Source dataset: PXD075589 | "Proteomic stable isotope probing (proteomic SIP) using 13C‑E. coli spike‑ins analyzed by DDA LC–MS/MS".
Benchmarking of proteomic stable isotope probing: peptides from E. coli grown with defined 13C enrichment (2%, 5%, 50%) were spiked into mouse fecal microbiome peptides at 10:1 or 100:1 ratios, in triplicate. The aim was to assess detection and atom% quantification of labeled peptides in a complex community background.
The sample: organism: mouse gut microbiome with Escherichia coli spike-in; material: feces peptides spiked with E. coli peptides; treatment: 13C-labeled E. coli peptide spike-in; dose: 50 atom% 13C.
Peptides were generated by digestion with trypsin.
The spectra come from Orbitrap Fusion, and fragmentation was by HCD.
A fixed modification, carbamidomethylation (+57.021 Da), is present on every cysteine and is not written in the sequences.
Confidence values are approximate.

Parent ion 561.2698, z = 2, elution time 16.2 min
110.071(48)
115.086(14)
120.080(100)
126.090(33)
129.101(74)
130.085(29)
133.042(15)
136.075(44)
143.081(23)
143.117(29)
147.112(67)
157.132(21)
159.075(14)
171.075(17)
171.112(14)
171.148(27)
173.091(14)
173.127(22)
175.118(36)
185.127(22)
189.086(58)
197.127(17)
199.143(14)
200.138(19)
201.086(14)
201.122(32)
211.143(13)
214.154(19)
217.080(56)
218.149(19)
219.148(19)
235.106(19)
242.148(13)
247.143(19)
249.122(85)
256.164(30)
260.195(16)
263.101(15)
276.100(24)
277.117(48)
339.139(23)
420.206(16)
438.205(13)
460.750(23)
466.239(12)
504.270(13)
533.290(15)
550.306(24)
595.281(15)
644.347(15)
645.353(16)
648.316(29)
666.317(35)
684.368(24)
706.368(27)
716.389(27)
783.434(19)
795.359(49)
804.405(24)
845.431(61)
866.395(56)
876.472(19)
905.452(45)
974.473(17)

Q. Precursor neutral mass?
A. 1120.525 Da. Working: subtract the proton mass 1.00728 from the m/z, then multiply by 2.

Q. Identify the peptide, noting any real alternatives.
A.
#1 SETGVDLSADK 0.98

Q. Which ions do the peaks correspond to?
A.
y1	147.112
y4	420.206
y5	533.290
y6	648.316
y8	804.405
y9	905.452
b2	217.080
y1-H2O	129.101
y1-NH3	130.085
a2	189.086

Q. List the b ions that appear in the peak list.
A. b2.

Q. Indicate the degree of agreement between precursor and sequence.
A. Calculated m/z: 561.2697; error: +0.2 ppm.

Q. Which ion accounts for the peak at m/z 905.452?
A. The peak at m/z 905.452 is assigned to y9, which represents the last 9 residues (TGVDLSADK), charge 1+.